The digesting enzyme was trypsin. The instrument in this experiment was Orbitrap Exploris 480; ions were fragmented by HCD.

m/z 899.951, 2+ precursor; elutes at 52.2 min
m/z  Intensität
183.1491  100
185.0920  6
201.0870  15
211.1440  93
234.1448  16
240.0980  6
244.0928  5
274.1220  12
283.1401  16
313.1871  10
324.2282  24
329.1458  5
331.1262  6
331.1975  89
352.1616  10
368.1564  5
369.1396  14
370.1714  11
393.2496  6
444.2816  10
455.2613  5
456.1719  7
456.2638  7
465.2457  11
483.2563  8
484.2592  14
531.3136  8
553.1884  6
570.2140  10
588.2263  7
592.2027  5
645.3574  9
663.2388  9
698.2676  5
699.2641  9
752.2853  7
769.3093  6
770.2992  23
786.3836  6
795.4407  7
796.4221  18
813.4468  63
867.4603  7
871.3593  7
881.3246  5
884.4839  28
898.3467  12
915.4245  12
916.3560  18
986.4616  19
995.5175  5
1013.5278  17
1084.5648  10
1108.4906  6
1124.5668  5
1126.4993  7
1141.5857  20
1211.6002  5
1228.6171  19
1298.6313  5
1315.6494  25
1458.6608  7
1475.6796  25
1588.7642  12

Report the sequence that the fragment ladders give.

The 2+ precursor ion, m/z 899.951, has neutral mass 1797.887 Da.

y series from the C-terminal end, starting value H2O + H+ (19.018):
y2 234.1448: +215.1270 = perhaps K + S (order unknown)
y3 331.1975: +97.0527 = P
y4 444.2816: +113.0841 = L/I
y5 531.3136: +87.0320 = S
y6 645.3574: +114.0438 = N
y8 813.4468: +168.0894 = perhaps A + P (order unknown)
y9 884.4839: +71.0371 = A
y10 1013.5278: +129.0439 = E
y11 1084.5648: +71.0370 = A
y12 1141.5857: +57.0209 = G
y13 1228.6171: +87.0314 = S
y14 1315.6494: +87.0323 = S
y15 1475.6796: +160.0302 = C(+57.02)
y16 1588.7642: +113.0846 = L/I
Taking the last y ion from MH+ leaves 210.13 = perhaps L/I + P (order unknown)

b ladder as read from the N-terminus, with a proton (1.007) as the base:
b2 211.1440: +210.1367 = perhaps L/I + P (order unknown)
b3 324.2282: +113.0842 = L/I
b4 484.2592: +160.0310 = C(+57.02)
b? 786.3836: +302.1244 = residues not identified by this step
b? 915.4245: +129.0409 = E
b? 986.4616: +71.0371 = A

Result: {210.1367}LC(cam)SSGAEA{168.0894}NSLP{215.1270}, incomplete where a mass is shown. Mass does not tell L from I, so L stands for either.

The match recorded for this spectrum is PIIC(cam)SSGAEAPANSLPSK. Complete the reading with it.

Gap 210.1367 -> PI (210.137)
Gap 168.0894 -> PA (168.090)
Gap 215.1270 -> SK (215.127)
Peptide mass: 1797.893 Da (calculated).

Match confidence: 0.99
Peaks accounted for: 234.1448 (y_2), 331.1975 (y_3), 444.2816 (y_4), 531.3136 (y_5), 645.3574 (y_6), 813.4468 (y_8), 884.4839 (y_9), 1013.5278 (y_10), 1084.5648 (y_11), 1141.5857 (y_12), 1228.6171 (y_13), 1315.6494 (y_14), 1475.6796 (y_15), 1588.7642 (y_16), 211.1440 (b_2), 324.2282 (b_3), 484.2592 (b_4), 786.3836 (b_8), 915.4245 (b_9), 986.4616 (b_10), 313.1871 (y_3-H2O), 795.4407 (y_8-H2O), 796.4221 (y_8-NH3), 867.4603 (y_9-NH3), 995.5175 (y_10-H2O), 1124.5668 (y_12-NH3), 1211.6002 (y_13-NH3), 1298.6313 (y_14-NH3), 1458.6608 (y_15-NH3), 183.1491 (a_2), 456.2638 (a_4), 185.0920 (internal-PS), 201.0870 (internal-AE), 274.1220 (internal-IC(cam)), 283.1401 (internal-PAN), 329.1458 (internal-GAEA), 370.1714 (internal-PANS), 483.2563 (internal-PANSL)